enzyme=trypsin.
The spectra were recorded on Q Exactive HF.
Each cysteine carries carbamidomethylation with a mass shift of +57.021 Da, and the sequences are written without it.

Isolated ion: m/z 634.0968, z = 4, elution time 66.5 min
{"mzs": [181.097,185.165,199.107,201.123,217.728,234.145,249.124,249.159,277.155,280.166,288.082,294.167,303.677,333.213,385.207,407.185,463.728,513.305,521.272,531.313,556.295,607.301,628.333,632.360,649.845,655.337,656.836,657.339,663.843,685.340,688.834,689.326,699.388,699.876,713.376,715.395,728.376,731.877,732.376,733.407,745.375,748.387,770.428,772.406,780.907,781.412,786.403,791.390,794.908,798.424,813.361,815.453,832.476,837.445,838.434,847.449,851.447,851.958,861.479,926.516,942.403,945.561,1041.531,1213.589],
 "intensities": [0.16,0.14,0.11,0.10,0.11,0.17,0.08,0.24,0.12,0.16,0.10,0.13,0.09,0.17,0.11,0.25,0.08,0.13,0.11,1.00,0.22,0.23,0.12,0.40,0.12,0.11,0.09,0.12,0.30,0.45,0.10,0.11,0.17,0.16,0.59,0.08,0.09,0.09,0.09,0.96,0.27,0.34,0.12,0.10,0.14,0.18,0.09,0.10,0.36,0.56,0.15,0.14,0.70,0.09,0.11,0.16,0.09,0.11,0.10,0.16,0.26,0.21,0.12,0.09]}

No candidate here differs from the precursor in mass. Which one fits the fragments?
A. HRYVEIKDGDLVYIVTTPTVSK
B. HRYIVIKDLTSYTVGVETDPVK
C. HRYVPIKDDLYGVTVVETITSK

A, peptide HRYVEIKDGDLVYIVTTPTVSK. Matches (b and y ions) = 19 for A, 2 for B and 3 for C.

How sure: 99%
Assignments:
234.145 → y2
333.213 → y3
531.313 → y5
632.360 → y6
733.407 → y7
832.476 → y8
945.561 → y9
294.167 → b2
556.295 → b4
685.340 → b5
798.424 → b6
926.516 → b7
521.272 → b8²⁺
1213.589 → b10
607.301 → b10²⁺
663.843 → b11²⁺
713.376 → b12²⁺
794.908 → b13²⁺
851.447 → b14²⁺
513.305 → y5-H2O
715.395 → y7-H2O
815.453 → y8-NH3
770.428 → a6
181.097 → int(TP-H2O)
199.107 → int(TP)
201.123 → int(VT)
249.159 → int(YI-CO)
277.155 → int(YI)
288.082 → int(DGD)
385.207 → int(GDLV)